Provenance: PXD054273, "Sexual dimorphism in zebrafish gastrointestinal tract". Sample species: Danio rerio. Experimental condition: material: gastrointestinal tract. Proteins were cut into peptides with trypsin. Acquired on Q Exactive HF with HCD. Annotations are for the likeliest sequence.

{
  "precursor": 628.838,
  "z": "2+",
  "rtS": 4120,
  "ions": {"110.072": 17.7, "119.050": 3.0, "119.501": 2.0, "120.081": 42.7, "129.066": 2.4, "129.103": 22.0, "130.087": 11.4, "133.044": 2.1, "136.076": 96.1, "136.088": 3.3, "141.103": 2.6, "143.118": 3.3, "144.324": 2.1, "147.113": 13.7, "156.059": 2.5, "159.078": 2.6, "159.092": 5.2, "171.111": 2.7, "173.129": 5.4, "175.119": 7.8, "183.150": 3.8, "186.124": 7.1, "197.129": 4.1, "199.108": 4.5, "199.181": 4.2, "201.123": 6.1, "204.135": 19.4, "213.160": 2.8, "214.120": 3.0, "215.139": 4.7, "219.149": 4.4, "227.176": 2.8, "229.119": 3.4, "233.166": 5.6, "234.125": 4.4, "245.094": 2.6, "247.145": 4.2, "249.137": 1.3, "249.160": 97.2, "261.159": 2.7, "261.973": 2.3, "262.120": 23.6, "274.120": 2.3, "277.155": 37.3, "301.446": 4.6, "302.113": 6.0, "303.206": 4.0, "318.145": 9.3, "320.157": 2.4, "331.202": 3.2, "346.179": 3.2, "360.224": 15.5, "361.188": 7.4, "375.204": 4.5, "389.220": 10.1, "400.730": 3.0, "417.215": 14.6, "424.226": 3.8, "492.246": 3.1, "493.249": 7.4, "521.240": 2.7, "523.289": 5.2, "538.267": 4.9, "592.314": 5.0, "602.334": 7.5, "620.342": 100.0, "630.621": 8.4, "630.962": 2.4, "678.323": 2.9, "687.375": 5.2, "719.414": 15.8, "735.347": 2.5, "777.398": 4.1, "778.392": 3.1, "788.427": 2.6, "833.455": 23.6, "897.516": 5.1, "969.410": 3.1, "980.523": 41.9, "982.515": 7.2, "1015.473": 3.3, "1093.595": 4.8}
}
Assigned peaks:
147.113 y1 +K
204.135 y2 +G
303.206 y3 +V
360.224 y4 +G
523.289 y5 +Y
620.342 y6 +P
719.414 y7 +V
833.455 y8 +N
980.523 y9 +F
277.155 b2 +YL
424.226 b3 +F
538.267 b4 +N
129.103 y1-H2O
130.087 y1-NH3
186.124 y2-H2O
521.240 b4-NH3
249.160 a2
197.129 internal VP
214.120 internal NV
233.166 internal LF-CO
234.125 internal FN-CO
261.159 internal LF
262.120 internal FN
318.145 internal PYG
361.188 internal FNV
375.204 internal LFN
417.215 internal VPYG
120.081 immonium F
136.076 immonium Y
Top hit: YLFNVPYGVGK - 0.99
Chemical formula: C62H89N13O15 | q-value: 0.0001 | Protein match: Dehydrogenase/reductase (SDR family) member 1 (dhrs1, Q6GQN9) | Position in protein: 155-165 | Neutral mass: 1255.661 Da